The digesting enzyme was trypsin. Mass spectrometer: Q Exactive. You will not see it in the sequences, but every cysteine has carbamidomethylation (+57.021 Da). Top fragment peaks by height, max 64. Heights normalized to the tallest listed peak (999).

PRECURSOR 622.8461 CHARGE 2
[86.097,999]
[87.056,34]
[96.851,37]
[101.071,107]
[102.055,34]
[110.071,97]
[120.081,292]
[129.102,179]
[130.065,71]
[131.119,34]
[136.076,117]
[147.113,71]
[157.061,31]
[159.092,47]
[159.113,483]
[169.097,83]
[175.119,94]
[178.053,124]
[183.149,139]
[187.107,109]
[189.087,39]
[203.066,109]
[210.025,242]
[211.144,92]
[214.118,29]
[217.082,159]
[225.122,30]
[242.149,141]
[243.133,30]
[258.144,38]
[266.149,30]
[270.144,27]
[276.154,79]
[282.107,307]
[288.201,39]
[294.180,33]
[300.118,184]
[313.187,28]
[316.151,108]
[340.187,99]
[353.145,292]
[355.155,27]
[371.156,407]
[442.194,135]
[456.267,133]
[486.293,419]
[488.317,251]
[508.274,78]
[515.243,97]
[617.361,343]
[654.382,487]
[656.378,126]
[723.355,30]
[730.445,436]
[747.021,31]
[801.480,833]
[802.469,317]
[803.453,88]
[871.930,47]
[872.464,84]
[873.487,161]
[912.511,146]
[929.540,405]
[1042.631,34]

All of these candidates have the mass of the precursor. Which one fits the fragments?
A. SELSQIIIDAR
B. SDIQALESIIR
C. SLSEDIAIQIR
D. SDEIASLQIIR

Best fit: B
Ion matches (b and y): 3 for A, 11 for B, 2 for C and 4 for D.

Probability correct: 99%
Fragment annotation:
ion	m/z
immonium L/I	86.097
immonium Q	101.071
immonium E	102.055
y1	175.119
b2	203.066
y2	288.201
internal-IQA	313.187
b3	316.151
y8-H2O++	456.267
y4	488.317
b5	515.243
y5	617.361
y6	730.445
y7	801.480
y8-NH3	912.511
y8	929.540
y9	1042.631